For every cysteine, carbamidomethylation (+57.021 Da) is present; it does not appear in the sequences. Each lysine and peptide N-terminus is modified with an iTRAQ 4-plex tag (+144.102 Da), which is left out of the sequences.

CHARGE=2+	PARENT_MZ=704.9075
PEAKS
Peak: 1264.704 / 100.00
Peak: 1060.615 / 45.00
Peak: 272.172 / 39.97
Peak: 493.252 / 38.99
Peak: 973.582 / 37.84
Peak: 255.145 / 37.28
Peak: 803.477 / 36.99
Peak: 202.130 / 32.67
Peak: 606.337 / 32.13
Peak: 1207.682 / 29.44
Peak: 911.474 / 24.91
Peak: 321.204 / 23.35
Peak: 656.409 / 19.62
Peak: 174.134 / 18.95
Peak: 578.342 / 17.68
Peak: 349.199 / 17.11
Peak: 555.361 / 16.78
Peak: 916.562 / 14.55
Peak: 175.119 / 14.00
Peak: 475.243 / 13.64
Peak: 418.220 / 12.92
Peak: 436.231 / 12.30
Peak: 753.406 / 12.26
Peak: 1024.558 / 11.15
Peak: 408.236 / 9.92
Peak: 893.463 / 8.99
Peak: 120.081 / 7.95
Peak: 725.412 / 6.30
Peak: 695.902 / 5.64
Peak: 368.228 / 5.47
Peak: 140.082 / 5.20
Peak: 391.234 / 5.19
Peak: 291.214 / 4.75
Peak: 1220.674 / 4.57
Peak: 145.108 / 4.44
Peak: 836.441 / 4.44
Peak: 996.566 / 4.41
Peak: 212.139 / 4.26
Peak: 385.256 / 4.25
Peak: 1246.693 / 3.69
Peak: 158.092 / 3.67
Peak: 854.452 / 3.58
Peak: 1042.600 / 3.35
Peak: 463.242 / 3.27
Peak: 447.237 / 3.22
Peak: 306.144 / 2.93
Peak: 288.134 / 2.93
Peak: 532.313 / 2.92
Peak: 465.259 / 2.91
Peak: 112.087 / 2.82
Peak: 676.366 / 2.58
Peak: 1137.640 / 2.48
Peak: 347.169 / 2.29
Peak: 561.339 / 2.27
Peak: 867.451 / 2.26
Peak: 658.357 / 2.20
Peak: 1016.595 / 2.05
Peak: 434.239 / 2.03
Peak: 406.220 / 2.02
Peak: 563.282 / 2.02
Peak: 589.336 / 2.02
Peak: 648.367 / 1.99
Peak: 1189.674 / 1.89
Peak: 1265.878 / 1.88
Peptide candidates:
  GFSGLFTGLIPR 99%
Monoisotopic mass: 1407.7996 Da
Mass error: +0.6 ppm
Bond coverage: 11 of 11
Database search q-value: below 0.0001
Neutral mass: 1407.800 Da
Order not shown by the fragments: none
Peaks accounted for:
  175.119 y1
  272.172 y2
  385.256 y3
  555.361 y5
  656.409 y6
  803.477 y7
  916.562 y8
  973.582 y9
  1060.615 y10
  1207.682 y11
  202.130 b1
  349.199 b2
  436.231 b3
  493.252 b4
  606.337 b5
  753.406 b6
  854.452 b7
  911.474 b8
  1024.558 b9
  1137.640 b10
  158.092 y1-NH3
  255.145 y2-NH3
  368.228 y3-NH3
  1042.600 y10-H2O
  1189.674 y11-H2O
  418.220 b3-H2O
  475.243 b4-H2O
  836.441 b7-H2O
  893.463 b8-H2O
  174.134 a1
  321.204 a2
  408.236 a3
  465.259 a4
  578.342 a5
  725.412 a6
  996.566 a9
  695.902 precursor-H2O 2+
  288.134 int(FTG-H2O)
  306.144 int(FTG)
  112.087 R-NH3 immonium
  120.081 F immonium
  145.108 whole tag

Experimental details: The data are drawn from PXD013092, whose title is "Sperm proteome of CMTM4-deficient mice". In terms of species, the sample is from Mus musculus. Conditions of this sample: material: sperm; itraq mix: Cmtm4 knockout and wild type. Digestion was done with trypsin. MS used: Q Exactive.